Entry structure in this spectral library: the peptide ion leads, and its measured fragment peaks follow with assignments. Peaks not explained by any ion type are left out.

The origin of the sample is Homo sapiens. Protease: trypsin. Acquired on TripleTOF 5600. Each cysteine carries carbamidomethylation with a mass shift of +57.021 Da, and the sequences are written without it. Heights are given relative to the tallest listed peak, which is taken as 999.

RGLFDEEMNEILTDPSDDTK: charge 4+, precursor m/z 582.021
86.0959 388 immonium L/I
102.0546 175 immonium E
120.0780 305 immonium F
244.0942 165 internal NE
248.1617 277 y2
299.2198 194 a3
327.2164 175 b3
331.6588 182 y6 2+
375.1399 147 internal EMN
415.1476 378 internal DPSD
446.2928 298 a4
474.2783 425 b4
565.2600 234 y5
589.3187 879 b5
611.2710 132 b10 2+
644.2838 165 y6-H2O
662.3060 999 y6
718.3427 434 b6
759.3238 154 y7-H2O
777.3254 149 y7
847.3979 360 b7
878.3868 340 y8
978.4227 341 b8
991.4737 156 y9
1221.5354 498 b10
Confidence: almost certain